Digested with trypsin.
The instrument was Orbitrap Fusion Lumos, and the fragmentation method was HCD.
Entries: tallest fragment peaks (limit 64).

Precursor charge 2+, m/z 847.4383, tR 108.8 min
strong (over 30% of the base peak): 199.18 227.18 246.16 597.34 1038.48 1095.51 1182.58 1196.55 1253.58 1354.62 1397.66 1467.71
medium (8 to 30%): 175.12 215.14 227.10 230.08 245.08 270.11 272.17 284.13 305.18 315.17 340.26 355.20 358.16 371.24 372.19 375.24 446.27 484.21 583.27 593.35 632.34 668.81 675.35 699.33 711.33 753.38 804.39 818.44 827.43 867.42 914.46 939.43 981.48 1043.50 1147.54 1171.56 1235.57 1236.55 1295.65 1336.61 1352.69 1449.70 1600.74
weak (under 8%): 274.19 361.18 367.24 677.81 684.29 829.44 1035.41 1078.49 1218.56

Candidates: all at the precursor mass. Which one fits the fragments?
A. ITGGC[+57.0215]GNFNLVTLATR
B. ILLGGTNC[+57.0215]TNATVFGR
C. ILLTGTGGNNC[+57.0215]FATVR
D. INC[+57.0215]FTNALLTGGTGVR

The answer is C. The number of matched b and y ions is 2 for A, 7 for B, 16 for C and 2 for D.

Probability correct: 99%
Marked peaks: 175.12 (y1) | 199.18 (a2) | 215.14 (internal LT) | 227.18 (b2) | 274.19 (y2) | 340.26 (b3) | 375.24 (y3) | 446.27 (y4) | 593.35 (y5) | 668.81 (y13-18^2) | 677.81 (y13^2) | 753.38 (y6) | 867.42 (y7) | 1038.48 (y9) | 1078.49 (y10-17) | 1095.51 (y10) | 1196.55 (y11) | 1235.57 (y12-18) | 1236.55 (y12-17) | 1253.58 (y12) | 1336.61 (y13-18) | 1354.62 (y13) | 1449.70 (y14-18) | 1467.71 (y14)